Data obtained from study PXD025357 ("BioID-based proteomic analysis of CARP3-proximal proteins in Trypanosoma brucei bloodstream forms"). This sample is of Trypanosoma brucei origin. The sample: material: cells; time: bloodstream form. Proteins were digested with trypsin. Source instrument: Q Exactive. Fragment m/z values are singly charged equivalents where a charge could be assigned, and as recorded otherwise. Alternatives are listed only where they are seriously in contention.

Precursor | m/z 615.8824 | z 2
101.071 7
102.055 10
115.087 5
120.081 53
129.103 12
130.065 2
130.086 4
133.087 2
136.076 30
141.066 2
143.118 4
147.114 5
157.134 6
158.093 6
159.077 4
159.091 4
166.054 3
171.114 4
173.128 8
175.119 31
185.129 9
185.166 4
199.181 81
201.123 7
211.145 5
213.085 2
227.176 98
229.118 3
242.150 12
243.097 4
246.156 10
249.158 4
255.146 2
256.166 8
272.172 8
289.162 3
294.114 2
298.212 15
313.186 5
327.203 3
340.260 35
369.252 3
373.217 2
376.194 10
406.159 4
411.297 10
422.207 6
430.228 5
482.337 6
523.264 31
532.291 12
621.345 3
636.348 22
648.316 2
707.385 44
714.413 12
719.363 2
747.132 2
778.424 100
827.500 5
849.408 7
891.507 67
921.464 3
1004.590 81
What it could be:
- LILLAALFSNR 0.99
Modified residues: none
Precursor error: +0.5 ppm
Matched intensity: 74%
Bonds covered: 9 of 10
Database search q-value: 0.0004
Precursor neutral mass: 1229.750 Da
Fragment annotation: 120.081 is Imm-F, 157.134 is int(LA-28), 158.093 is y1-17, 175.119 is y1, 185.129 is int(LA), 199.181 is a2, 227.176 is b2, 256.166 is int(LAA), 289.162 is y2, 298.212 is int(LLA), 340.260 is b3, 369.252 is int(LLAA), 376.194 is y3, 411.297 is int(ILLA), 523.264 is y4, 636.348 is y5, 707.385 is y6, 778.424 is y7, 891.507 is y8, 1004.590 is y9